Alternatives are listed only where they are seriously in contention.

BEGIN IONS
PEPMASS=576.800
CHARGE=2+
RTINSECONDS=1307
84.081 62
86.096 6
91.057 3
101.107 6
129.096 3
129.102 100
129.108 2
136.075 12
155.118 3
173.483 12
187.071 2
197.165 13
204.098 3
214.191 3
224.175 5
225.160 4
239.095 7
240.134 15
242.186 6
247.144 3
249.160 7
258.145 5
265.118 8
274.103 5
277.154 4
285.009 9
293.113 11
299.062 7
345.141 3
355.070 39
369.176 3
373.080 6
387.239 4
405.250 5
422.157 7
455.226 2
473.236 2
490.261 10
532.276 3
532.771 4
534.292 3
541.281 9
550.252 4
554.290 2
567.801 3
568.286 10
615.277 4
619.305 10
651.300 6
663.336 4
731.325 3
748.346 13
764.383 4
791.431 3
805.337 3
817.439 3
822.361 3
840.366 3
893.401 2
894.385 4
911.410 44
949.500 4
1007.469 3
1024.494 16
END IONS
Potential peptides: {"KLYEEKTGNA": "99%"}
Modifications: none
Chemical formula: C50H81N13O18
Monoisotopic mass: 1151.5823 Da
Source protein: Poly [ADP-ribose] polymerase 1 (PARP1, P09874)
Residues: 616-625
Organism: Homo sapiens
Measured neutral mass: 1151.585 Da
Order not fixed by the main ion series: T7-G8
Interpreted peaks: imm(K-NH3) (84.081), y8 (911.410), y9 (1024.494), y7 (748.346), imm(Y) (136.075), y6 (619.305), y5 (490.261), p-NH3²⁺ (568.286), int(YEE) (422.157), b2 (242.186), imm(L/I) (86.096), a1 (101.107), b2-H2O (224.175), b3 (405.250), b2-NH3 (225.160), y8-NH3 (894.385), b8 (949.500), b5 (663.336), b3-H2O (387.239), int(YEEK) (550.252), b6 (791.431), y4-NH3 (345.141), y9-NH3 (1007.469), a2 (214.191), y7-NH3 (731.325), y2 (204.098), b9²⁺ (532.276), b4 (534.292), y5-NH3 (473.236), y2-NH3 (187.071), y8-H2O (893.401)

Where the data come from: Sample organism: Homo sapiens. The study characterises the HLA class I immunopeptidome of an Ewing sarcoma cell line expressing HLA-A*02:01 to find presented epitopes of the tumour-associated antigen LOXHD1. Cells were analysed before and after interferon gamma exposure, and the eluted peptides were fractionated into pools before LC-MS. Sample details: run type: fraction series; strain: SK-N-MC expressing HLA-A*02:01; material: cells; health: Ewing sarcoma; treatment: interferon gamma; dose: 100 IU/mL; time: 24 h; extract: HLA class I peptides (bb7.2 immunoprecipitation); fraction: 9. No protease digestion was performed before the peptides were measured. Note that the data were acquired on Orbitrap Fusion with HCD fragmentation.